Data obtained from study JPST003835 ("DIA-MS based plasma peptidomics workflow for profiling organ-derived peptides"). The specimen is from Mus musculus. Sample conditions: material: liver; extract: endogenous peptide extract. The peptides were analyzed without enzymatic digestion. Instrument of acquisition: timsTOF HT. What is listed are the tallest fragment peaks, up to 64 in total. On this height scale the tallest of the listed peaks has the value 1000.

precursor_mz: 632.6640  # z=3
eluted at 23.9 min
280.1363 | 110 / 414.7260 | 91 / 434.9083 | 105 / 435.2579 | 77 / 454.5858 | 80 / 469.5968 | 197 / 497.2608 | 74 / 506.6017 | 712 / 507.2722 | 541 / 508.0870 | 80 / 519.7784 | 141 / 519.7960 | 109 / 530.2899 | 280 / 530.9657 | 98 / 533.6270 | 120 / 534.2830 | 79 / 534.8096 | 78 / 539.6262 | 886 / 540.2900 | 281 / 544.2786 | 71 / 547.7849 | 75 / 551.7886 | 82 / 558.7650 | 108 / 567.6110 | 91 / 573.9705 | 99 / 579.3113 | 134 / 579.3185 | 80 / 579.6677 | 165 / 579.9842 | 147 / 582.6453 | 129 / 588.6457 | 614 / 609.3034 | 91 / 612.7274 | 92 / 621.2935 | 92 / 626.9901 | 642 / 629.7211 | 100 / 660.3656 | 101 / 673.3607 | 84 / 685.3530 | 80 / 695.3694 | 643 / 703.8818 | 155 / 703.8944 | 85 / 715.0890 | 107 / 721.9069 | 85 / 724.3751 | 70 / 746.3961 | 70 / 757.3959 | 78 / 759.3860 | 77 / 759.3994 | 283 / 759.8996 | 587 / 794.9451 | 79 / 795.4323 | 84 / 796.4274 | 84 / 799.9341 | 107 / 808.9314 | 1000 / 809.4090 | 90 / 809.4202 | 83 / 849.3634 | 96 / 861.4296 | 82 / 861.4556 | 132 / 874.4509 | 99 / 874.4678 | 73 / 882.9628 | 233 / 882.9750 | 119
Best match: SSFKRTSPFLTHQVFN
P(correct): 0.90
Precursor mass error: +0.6 ppm | Cleavages seen: 6 of 15 | Organism: Mus musculus | Observed mass: 1894.970 Da | Order taken from the database: F3-S7, P8-F9, L10-H12, F15-N16
Annotated peaks:
mz,ion
808.9314,b(14)²⁺
695.3694,b(12)²⁺
626.9901,precursor-NH3³⁺
759.3994,b(13)²⁺
519.7784,b(9)²⁺
861.4556,y(14)²⁺
799.9341,b(14)-H2O²⁺
874.4509,b(8)-NH3
551.7886,y(9)²⁺
724.3751,PFLTHQ internal